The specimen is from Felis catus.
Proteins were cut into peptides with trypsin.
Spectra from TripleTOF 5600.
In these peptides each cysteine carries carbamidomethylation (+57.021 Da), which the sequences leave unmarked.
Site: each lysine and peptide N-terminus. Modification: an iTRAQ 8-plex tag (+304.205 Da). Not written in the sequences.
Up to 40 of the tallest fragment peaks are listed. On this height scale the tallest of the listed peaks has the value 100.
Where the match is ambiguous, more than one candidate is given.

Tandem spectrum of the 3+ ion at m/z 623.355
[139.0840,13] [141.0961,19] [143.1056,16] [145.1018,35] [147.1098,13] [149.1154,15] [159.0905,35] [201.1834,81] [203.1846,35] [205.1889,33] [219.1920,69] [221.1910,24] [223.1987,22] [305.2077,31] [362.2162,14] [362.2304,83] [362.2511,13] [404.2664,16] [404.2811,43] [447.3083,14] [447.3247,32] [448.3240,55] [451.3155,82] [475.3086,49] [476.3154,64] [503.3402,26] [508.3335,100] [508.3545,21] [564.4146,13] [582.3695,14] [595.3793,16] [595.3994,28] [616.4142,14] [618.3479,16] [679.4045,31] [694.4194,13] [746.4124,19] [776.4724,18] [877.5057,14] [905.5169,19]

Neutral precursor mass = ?
The value is 1867.043 Da, the product of (m/z − 1.00728) and 3.

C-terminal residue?
Residue: lysine (K).

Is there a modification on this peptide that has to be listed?
No, none.

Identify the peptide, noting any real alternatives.
VVLCELGNPMK, 0.99

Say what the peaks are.
b1 = 404.2811, y1 = 451.3155, b2 = 503.3402, y2 = 582.3695, y3 = 679.4045, b4 = 776.4724, b5 = 905.5169

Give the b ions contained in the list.
b1, b2, b4 and b5.

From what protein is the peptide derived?
Integrin subunit alpha 2b (ITGA2B, A0ABI7ZM89), residues 764 to 774.